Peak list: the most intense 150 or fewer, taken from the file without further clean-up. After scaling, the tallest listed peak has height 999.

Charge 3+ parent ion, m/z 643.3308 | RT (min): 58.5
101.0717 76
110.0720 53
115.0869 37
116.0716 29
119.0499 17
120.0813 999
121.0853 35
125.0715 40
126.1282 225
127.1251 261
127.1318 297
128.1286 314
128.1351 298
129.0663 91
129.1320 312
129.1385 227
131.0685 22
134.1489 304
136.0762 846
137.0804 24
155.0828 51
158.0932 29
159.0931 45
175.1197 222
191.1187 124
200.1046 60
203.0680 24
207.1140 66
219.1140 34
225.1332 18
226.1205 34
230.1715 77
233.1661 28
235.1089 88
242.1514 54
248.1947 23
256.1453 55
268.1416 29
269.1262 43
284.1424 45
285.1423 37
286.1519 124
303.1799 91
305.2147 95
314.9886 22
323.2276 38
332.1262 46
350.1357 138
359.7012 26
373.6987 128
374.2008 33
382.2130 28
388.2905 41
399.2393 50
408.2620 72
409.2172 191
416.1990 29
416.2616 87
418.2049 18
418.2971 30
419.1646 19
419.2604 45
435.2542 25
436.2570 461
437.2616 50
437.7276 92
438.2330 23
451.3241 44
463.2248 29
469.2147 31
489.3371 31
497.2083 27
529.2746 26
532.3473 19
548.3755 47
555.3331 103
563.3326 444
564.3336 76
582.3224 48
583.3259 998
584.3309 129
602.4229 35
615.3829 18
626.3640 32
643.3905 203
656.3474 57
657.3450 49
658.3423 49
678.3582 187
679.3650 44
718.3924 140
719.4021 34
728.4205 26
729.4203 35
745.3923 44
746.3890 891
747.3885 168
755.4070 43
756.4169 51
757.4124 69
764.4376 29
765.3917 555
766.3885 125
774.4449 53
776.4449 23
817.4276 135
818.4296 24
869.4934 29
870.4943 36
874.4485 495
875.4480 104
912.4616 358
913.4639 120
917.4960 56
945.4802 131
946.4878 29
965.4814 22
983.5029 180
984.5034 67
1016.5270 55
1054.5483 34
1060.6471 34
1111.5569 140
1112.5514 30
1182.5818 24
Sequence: [+304.2071]-MFYAGAAFSDFLQR, probability 99%
Modified residues: a TMTpro tag on the N-terminus
Molecular formula: C84[13C]7H131N19[15N]2O23S
Calculated monoisotopic mass: 1926.9623 Da
Protein's organism: Mus musculus
Precursor neutral mass: 1926.971 Da
Stretches of unproven order: none
Fragment matches: 175.12 y1+, 303.18 y2+, 416.26 y3+, 563.33 y4+, 678.36 y5+, 765.39 y6+, 912.46 y7+, 983.50 y8+, 1111.56 y10+, 436.26 b1+, 583.33 b2+, 746.39 b3+, 817.43 b4+, 874.45 b5+, 945.48 b6+, 1016.53 b7+, 158.09 y1-NH3+, 286.15 y2-NH3+, 399.24 y3-NH3+, 965.48 y8-H2O+, 408.26 a1+, 555.33 a2+, 718.39 a3+, 917.50 a6+, 129.07 internal AG, 191.12 internal AF-CO, 200.10 internal AGA, 203.07 internal SD, 207.11 internal YA-CO, 219.11 internal AF, 235.11 internal YA, 242.15 internal LQ, 332.13 internal FSD-H2O, 350.14 internal FSD, 497.21 internal FSDF, 101.07 Imm-Q, 120.08 Imm-F, 136.08 Imm-Y, 305.21 intact tag, 126.13 tag reporter, 127.13 tag reporter, 127.13 tag reporter, 128.13 tag reporter, 128.14 tag reporter, 129.13 tag reporter, 129.14 tag reporter, 134.15 tag reporter, 121.09 Imm-F M+1, 137.08 Imm-Y M+1, 437.26 b1+ M+1, 564.33 y4+ M+1, 584.33 b2+ M+1, 679.37 y5+ M+1, 719.40 a3+ M+1, 747.39 b3+ M+1, 766.39 y6+ M+1, 818.43 b4+ M+1, 875.45 b5+ M+1, 913.46 y7+ M+1, 946.49 b6+ M+1, 984.50 y8+ M+1, 1112.55 y10+ M+1

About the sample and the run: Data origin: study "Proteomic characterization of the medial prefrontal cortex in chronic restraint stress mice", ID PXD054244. The sample comes from Mus musculus. Recorded for this sample: material: medial prefrontal cortex. Protease for the digest: trypsin. For these measurements the instrument was Orbitrap Fusion Lumos.